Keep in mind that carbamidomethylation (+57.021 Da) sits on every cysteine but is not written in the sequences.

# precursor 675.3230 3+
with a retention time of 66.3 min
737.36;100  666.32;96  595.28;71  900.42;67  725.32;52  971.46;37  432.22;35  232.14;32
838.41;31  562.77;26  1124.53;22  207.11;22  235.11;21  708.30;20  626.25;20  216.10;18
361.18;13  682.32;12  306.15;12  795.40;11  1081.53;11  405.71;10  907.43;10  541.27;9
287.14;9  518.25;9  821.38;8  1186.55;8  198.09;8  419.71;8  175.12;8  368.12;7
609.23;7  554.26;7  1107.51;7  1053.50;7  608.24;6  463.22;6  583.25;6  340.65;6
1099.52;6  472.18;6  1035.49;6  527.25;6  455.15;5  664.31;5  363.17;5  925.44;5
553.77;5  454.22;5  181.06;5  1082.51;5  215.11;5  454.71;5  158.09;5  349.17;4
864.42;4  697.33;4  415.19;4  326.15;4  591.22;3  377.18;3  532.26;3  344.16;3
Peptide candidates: {"DDHSK(+43.01)VISQAYAAYAEGR": "very likely"}
PTMs: carbamylation on K5 | Molecular formula: C86H130N26O31 | Precursor error: +3.8 ppm | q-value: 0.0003 | Protein: A-type ATP synthase subunit B (atpB, Q6LYE6) | Order not shown by the fragments: D1-H3
Fragment matches: 158.09 is y1-NH3, 175.12 is y1, 198.09 is SQ-H2O internal, 207.11 is AY-CO internal, 215.11 is y2-NH3, 216.10 is SQ internal, 232.14 is y2, 235.11 is AY internal, 287.14 is SQA internal, 306.15 is AYA internal, 344.16 is y3-NH3, 361.18 is y3, 363.17 is b6(2+), 368.12 is b3, 377.18 is AYAA internal, 415.19 is y4-NH3, 419.71 is b7(2+), 432.22 is y4, 454.22 is b8-H2O(2+), 454.71 is b8-NH3(2+), 455.15 is b4, 463.22 is b8(2+), 518.25 is b9-H2O(2+), 527.25 is b9(2+), 553.77 is b10-H2O(2+), 554.26 is b10-NH3(2+), 562.77 is b10(2+), 595.28 is y5, 608.24 is b5-H2O, 609.23 is b5-NH3, 626.25 is b5, 666.32 is y6, 697.33 is a6, 708.30 is b6-NH3, 725.32 is b6, 737.36 is y7, 821.38 is b7-NH3, 838.41 is b7, 900.42 is y8, 907.43 is b8-H2O, 925.44 is b8, 971.46 is y9, 1035.49 is b9-H2O, 1053.50 is b9, 1099.52 is y10, 1107.51 is b10-NH3, 1124.53 is b10, 1186.55 is y11

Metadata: Sample species: Methanococcus maripaludis. The sample: strain: JJ (DSM 2067); genome: CP026606; material: cells; medium: McSe medium. Protease for the digest: trypsin. The instrument in this experiment was Q Exactive; ions were fragmented by HCD.